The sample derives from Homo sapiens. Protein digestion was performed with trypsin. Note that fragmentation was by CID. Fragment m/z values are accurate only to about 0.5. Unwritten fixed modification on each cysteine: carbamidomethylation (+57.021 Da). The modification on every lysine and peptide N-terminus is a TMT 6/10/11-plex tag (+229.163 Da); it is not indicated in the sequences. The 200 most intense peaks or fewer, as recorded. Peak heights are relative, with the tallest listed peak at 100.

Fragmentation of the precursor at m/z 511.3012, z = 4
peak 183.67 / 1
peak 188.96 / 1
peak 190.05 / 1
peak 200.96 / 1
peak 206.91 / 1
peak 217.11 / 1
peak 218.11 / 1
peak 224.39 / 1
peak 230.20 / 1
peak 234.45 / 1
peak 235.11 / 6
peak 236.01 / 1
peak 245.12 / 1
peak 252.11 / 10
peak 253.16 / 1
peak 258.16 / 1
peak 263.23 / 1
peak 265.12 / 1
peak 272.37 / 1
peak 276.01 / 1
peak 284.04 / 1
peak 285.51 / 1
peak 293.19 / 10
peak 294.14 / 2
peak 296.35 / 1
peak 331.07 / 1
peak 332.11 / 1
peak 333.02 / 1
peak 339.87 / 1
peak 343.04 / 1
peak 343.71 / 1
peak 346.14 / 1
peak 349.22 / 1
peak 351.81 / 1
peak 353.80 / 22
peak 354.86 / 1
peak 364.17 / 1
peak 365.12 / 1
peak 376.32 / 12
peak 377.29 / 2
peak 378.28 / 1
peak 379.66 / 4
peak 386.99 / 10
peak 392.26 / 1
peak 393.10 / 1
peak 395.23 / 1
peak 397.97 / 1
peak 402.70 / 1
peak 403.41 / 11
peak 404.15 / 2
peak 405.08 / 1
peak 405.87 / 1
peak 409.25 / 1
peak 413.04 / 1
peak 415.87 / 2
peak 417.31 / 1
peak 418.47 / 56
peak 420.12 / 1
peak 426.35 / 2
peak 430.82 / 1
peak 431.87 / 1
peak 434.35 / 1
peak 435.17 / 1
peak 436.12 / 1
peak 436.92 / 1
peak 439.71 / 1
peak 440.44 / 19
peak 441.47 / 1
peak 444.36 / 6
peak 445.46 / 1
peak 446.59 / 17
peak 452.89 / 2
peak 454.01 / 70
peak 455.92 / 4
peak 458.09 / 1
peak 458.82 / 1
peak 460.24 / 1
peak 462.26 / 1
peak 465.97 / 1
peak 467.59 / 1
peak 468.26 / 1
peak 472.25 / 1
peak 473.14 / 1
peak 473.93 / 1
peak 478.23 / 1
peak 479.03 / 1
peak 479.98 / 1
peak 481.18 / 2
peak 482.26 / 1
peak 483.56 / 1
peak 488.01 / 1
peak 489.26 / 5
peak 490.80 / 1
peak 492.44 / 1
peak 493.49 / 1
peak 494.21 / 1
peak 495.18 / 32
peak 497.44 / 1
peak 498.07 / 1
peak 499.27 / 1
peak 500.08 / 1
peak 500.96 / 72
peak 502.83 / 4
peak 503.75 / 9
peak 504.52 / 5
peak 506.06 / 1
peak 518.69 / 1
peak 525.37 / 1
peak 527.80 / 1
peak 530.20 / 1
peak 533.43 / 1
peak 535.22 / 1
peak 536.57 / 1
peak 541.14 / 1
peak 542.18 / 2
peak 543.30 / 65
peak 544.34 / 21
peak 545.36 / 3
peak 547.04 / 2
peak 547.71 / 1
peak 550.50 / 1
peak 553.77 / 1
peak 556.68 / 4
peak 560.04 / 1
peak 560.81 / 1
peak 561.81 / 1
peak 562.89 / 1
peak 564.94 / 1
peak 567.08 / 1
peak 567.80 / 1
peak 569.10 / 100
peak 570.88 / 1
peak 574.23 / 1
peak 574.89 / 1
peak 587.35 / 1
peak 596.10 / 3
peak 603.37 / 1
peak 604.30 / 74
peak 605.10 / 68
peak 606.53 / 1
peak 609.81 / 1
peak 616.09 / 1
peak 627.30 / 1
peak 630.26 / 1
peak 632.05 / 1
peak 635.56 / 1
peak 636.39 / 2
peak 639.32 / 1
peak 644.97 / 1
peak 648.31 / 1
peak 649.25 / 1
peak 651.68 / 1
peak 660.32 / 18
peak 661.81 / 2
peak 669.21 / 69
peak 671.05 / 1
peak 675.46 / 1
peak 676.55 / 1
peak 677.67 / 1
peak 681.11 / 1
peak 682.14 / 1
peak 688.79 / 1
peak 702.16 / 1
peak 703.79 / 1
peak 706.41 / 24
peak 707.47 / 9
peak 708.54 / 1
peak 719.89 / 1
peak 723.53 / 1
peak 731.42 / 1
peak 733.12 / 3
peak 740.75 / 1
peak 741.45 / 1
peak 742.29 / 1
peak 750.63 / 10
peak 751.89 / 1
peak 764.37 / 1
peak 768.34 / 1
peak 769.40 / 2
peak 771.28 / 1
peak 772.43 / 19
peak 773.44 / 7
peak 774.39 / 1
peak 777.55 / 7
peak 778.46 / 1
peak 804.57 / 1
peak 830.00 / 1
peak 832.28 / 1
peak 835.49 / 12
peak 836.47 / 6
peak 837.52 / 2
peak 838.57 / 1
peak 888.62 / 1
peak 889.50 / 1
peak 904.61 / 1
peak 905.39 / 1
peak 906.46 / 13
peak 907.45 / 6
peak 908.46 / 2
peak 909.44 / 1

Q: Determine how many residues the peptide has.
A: Peptide length = 13 residues.

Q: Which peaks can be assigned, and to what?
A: y1 +K = 376.32, y2 +L = 489.26, y4 +PW = 772.43, y4 2+ = 386.99, y7 2+ +LNH = 569.10, y8 2+ +A = 604.30, y8 3+ = 403.41, y9 2+ +E = 669.21, y9 3+ = 446.59, y10 2+ +Y = 750.63, y10 3+ = 500.96, b2 +IT = 444.36, b3 +V = 543.30, b4 +Y = 706.41, b4 2+ = 353.80, b5 +E = 835.49, b6 +A = 906.46, b6 2+ = 454.01, b11 2+ = 777.55, b2-H2O = 426.35, y6-NH3 2+ or y6-H2O 2+ = 503.75, y9-NH3 2+ or y9-H2O 2+ = 660.32, y1 isotope = 377.29, b2 isotope = 445.46, b3 isotope = 544.34, b4 isotope = 707.47, y4 isotope = 773.44, b5 isotope = 836.47, b6 isotope = 907.45

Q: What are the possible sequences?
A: ITVYEALNHPWLK (almost certain, 99%)